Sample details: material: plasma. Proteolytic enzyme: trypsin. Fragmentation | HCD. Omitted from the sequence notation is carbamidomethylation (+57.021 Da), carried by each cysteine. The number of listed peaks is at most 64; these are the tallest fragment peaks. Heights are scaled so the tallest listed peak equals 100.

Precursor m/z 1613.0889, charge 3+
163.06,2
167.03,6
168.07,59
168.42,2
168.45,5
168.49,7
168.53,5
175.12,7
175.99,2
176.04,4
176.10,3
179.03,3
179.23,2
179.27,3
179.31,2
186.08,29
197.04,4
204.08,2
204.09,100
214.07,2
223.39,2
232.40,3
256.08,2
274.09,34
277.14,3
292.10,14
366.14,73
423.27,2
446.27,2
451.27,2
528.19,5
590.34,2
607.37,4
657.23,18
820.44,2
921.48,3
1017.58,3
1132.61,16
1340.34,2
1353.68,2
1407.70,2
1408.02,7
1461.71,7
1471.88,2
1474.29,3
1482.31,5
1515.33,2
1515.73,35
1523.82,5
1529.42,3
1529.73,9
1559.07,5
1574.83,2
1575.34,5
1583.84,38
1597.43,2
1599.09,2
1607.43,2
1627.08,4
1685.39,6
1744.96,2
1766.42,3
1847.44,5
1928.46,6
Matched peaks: 175.12: y1, 446.27: y4, 820.44: y7, 921.48: y8, 451.27: b4, 607.37: b5, 1017.58: b9, 1132.61: b10, 1471.88: b13, 1744.96: b16, 590.34: b5-NH3, 423.27: a4, 168.07: ox HexNAc-2H2O, 186.08: ox HexNAc-H2O, 204.09: ox HexNAc, 274.09: ox NeuAc-H2O, 292.10: ox NeuAc, 366.14: ox HexHexNAc, 528.19: ox Hex2HexNAc, 657.23: ox HexHexNAcNeuAc, 1482.31: Y0++, 1583.84: Y1++, 1685.39: Y2++, 1766.42: Y3++, 1847.44: Y4++, 1928.46: Y5++
Proposed peptide: LSLHRPALEDLLLGSEAN(+1872.65)LTCTLTGLR picked at isotope +1
Assignment confidence: 0.90
PTMs: an N-glycan of composition HexNAc3Hex6NeuAc1 on N18; Molecular formula: C199H335N41O94S; Theoretical neutral mass: 4835.2415 Da; Share of listed intensity explained: 73%; Backbone bonds with an ion: 10 of 26; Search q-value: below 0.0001